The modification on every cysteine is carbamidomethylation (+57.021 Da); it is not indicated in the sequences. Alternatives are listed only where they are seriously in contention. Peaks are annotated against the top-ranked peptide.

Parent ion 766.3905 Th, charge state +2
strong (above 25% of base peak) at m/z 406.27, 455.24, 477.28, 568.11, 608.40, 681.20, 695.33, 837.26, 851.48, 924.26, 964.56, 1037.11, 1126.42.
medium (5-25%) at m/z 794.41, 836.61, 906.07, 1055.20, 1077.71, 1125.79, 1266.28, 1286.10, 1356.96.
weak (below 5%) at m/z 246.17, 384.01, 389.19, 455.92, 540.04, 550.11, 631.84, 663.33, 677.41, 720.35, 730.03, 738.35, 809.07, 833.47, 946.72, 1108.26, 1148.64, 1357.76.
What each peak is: [(246.17, "y(2)"), (406.27, "y(3)"), (477.28, "y(4)"), (608.40, "y(5)"), (695.33, "y(6)"), (794.41, "y(7)"), (851.48, "y(8)"), (964.56, "y(9)"), (1077.71, "y(10)"), (384.01, "b(4)"), (455.24, "b(5)"), (568.11, "b(6)"), (681.20, "b(7)"), (738.35, "b(8)"), (837.26, "b(9)"), (1126.42, "b(12)"), (389.19, "y(3)-NH3"), (677.41, "y(6)-H2O"), (833.47, "y(8)-H2O"), (550.11, "b(6)-H2O"), (663.33, "b(7)-H2O"), (720.35, "b(8)-H2O")]
Peptide call: [Formyl]-LGANAILGVSMACAR (prob. 0.90)
PTMs: formylation on the N-terminus; Formula: C63H110N20O20S2; Monoisotopic mass: 1530.7647 Da; Matched intensity: 79%; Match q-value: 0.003; Protein: Enolase (eno, P37869); Precursor neutral mass: 1530.766 Da

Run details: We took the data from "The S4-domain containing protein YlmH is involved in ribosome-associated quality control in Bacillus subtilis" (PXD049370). Sampled organism(s): Bacillus subtilis subsp. subtilis str. 168. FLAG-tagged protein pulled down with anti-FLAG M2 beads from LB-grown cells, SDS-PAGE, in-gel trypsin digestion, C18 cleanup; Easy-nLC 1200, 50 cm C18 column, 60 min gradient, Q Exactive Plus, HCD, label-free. Experimental condition: strain: 168; material: cells; medium: LB; extract: anti-FLAG affinity pull-down, in-gel tryptic digest. Proteins were subjected to digestion with trypsin. What were the spectra measured on? Q Exactive Plus. The fragment scans are low resolution (about ±0.5 m/z).